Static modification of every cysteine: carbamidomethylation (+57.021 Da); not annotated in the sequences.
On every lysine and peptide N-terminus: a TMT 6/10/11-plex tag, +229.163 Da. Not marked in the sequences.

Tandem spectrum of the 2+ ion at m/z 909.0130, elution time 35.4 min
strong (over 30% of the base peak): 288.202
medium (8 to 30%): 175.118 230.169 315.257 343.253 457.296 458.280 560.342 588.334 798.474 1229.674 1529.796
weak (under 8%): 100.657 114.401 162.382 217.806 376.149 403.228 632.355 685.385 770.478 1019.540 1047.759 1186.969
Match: INMPIPTFASLN(deam)LR, probability 99%
Formula: C80[13C]4H138N19[15N]O22S
Precursor mass error: -0.3 ppm
Share of listed intensity explained: 85%
Bonds covered: 8 of 13
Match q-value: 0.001
Order taken from the database: P6-L11
Fragment assignments:
175.12: y1
288.20: y2
403.23: y3
1019.54: y9
1229.67: y11
343.25: b1
457.30: b2
588.33: b3
685.39: b4
798.47: b5
1529.80: b12
315.26: a1
560.34: a3
770.48: a5
230.17: intact tag

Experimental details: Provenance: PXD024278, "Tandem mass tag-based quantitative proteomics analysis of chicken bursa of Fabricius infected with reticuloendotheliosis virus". Sampled organism(s): Gallus gallus. Experimental condition: strain: specific-pathogen-free chicken; material: bursa of Fabricius; fraction: 5. Proteins were proteolysed with trypsin. Spectra were recorded on Q Exactive Plus using HCD fragmentation.